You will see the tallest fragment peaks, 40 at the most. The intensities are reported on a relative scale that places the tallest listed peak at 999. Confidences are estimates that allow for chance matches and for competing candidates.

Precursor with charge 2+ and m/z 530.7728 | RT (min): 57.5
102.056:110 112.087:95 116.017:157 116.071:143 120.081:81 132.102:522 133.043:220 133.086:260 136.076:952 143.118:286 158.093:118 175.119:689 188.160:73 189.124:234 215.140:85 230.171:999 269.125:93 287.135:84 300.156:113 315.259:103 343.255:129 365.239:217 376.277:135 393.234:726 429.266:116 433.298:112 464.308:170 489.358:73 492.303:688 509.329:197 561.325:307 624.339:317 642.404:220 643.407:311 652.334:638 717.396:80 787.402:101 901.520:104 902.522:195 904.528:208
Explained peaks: 132.102 (y1+); 189.124 (y2+); 393.234 (b1+); 492.303 (b2+); 652.334 (b3+); 365.239 (a1+); 464.308 (a2+); 624.339 (a3+); 133.043 (imm(C(cam))); 136.076 (imm(Y)); 230.171 (intact tag)
Best candidate: [TMT6plex]-YVC[Carbamidomethyl]YGGL (confidence 95%)
Calculated mass: 1059.5262 Da
Precursor error: +4.6 ppm
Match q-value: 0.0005
From protein: Succinate-semialdehyde dehydrogenase, mitochondrial (Aldh5a1, Q8BWF0)
Position in protein: 517-523
Species: Mus musculus
Observed mass: 1059.531 Da
Residues whose order the peaks leave open: Y4-G5

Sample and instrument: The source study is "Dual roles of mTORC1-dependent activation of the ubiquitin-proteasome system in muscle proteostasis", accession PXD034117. Organism(s): Mus musculus. Sample conditions: material: skeletal muscle. For digestion, trypsin was used. Acquisition instrument: Q Exactive HF.